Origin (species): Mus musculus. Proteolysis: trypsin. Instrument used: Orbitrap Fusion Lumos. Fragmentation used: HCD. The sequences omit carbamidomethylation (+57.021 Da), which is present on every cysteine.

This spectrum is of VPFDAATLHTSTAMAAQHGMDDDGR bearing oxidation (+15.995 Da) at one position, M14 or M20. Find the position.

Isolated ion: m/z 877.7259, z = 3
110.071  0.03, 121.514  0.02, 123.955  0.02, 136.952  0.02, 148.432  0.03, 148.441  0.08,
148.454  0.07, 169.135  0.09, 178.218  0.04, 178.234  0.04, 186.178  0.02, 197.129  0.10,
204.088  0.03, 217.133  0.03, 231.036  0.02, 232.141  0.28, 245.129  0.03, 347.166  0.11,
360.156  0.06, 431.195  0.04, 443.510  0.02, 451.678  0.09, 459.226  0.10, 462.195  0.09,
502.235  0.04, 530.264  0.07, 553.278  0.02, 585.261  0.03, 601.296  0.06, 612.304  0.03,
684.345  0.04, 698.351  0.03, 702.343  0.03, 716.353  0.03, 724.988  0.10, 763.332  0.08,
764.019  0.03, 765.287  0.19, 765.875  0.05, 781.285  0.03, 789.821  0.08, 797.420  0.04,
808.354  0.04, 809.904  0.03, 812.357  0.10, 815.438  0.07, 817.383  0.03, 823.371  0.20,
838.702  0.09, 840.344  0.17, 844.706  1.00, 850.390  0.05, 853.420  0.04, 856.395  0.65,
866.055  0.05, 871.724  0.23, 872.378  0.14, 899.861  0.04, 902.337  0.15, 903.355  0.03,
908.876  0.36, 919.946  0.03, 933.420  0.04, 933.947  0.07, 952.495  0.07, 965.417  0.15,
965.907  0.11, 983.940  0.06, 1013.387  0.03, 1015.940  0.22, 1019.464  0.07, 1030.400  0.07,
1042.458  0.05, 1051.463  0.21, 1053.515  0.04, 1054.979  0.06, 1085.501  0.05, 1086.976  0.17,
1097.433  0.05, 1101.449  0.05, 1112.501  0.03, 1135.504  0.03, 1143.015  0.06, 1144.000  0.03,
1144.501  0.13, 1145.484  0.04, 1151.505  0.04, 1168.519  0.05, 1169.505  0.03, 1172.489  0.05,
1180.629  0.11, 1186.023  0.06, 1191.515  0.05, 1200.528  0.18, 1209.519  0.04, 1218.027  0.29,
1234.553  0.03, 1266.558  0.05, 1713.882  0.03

M14 fits y8++ at 451.678, y7 at 765.287 and y8 at 902.337; the alternative, M20, fails to. Position of the modification: M14. Written out: VPFDAATLHTSTAM[+15.9949]AAQHGMDDDGR.

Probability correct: 99%
Assignments: 232.141 = y2, 347.166 = y3, 462.195 = y4, 765.287 = y7, 902.337 = y8, 451.678 = y8++, 1030.400 = y9, 1101.449 = y10, 1172.489 = y11, 789.821 = y15++, 840.344 = y16++, 908.876 = y17++, 965.417 = y18++, 1015.940 = y19++, 1051.463 = y20++, 1086.976 = y21++, 1144.501 = y22++, 763.332 = y22+++, 1218.027 = y23++, 812.357 = y23+++, 1266.558 = y24++, 844.706 = y24+++, 197.129 = b2, 459.226 = b4, 530.264 = b5, 601.296 = b6, 702.343 = b7, 815.438 = b8, 952.495 = b9, 765.875 = b15++, 933.947 = b18++, 1085.501 = b21++, 1143.015 = b22++, 1200.528 = b23++, 1013.387 = y9-NH3, 899.861 = y17-H2O++, 933.420 = y18-CH4SO++, 983.940 = y19-CH4SO++, 1042.458 = y20-H2O++, 1054.979 = y21-CH4SO++, 1112.501 = y22-CH4SO++, 1135.504 = y22-H2O++, 1186.023 = y23-CH4SO++, 1209.519 = y23-NH3++, 1234.553 = y24-CH4SO++, 684.345 = b7-H2O, 797.420 = b8-H2O, 612.304 = b12-H2O++, 1019.464 = b20-NH3++, 1191.515 = b23-H2O++, 169.135 = a2, 856.395 = p-CH4SO+++, 871.724 = p-H2O+++, 217.133 = int PF-CO, 245.129 = int PF, 360.156 = int PFD, 431.195 = int PFDA, 502.235 = int PFDAA, 110.071 = imm(H)